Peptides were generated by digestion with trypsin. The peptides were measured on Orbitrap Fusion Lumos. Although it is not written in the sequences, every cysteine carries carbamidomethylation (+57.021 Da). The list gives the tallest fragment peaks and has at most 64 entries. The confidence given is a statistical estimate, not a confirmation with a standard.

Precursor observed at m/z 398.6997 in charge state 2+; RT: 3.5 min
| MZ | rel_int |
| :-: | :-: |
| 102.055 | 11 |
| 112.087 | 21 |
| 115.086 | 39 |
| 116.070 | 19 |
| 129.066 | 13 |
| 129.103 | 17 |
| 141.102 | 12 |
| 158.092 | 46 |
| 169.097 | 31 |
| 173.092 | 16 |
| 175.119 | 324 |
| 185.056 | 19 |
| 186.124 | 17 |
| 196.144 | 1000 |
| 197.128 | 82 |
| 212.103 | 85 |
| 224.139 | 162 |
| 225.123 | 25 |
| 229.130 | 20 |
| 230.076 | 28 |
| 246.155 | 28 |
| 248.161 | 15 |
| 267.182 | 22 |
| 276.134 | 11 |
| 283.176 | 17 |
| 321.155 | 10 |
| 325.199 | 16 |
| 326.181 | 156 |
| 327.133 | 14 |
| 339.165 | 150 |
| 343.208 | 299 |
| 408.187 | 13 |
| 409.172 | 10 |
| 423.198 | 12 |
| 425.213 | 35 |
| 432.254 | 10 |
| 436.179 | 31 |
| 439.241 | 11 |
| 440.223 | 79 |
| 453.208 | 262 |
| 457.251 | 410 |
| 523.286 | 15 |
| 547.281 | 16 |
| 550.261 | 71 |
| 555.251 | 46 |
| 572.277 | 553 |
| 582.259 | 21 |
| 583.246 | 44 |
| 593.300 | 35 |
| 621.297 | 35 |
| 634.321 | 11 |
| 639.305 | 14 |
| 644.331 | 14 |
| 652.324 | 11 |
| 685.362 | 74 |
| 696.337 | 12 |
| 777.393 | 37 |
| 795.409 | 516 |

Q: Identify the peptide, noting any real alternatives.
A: [Gln->pyro-Glu]-QLDNPAR 99%

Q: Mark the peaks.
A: 175.119 is y1 | 246.155 is y2 | 343.208 is y3 | 457.251 is y4 | 229.130 is y4^2+ | 572.277 is y5 | 685.362 is y6 | 225.123 is b2 | 158.092 is y1-NH3 | 325.199 is y3-H2O | 326.181 is y3-NH3 | 439.241 is y4-H2O | 440.223 is y4-NH3 | 555.251 is y5-NH3 | 436.179 is b4-H2O | 197.128 is a2 | 141.102 is int(PA-CO) | 169.097 is int(PA) | 212.103 is int(NP) | 230.076 is int(DN) | 112.087 is imm(R-NH3)

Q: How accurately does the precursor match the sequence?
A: m/z (calc) = 398.7010; error = -3.3 ppm.

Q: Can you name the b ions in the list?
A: b2.

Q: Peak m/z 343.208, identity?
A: The ion observed at m/z 343.208 is y3. It represents the last 3 residues (PAR), charge 1+.